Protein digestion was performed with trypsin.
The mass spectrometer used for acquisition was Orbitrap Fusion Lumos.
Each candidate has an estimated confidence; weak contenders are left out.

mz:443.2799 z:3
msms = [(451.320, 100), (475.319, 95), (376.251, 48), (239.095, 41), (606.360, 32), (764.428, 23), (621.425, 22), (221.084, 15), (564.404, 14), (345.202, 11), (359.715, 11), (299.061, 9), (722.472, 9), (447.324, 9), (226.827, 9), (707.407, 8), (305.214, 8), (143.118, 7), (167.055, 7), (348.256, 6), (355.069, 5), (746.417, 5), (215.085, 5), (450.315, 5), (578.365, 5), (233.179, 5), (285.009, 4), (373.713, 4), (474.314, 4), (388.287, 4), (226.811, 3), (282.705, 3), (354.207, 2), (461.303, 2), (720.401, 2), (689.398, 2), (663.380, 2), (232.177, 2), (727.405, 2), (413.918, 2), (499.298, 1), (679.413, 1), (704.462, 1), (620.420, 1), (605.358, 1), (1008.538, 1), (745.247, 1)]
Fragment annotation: 451.320 [y1], 564.404 [y2], 282.705 [y2(2+)], 621.425 [y3], 722.472 [y4], 376.251 [b1], 475.319 [b2], 606.360 [b3], 707.407 [b4], 764.428 [b5], 704.462 [y4-H2O], 689.398 [b4-H2O], 746.417 [b5-H2O], 348.256 [a1], 447.324 [a2], 578.365 [a3], 679.413 [a4], 305.214 [intact tag]
Proposed peptide: (tmtpro)-AVMTGLK(tmtpro) - 99%
Calculated mass: 1326.8190 Da
Precursor mass error: -0.9 ppm
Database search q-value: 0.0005
Neutral mass: 1326.818 Da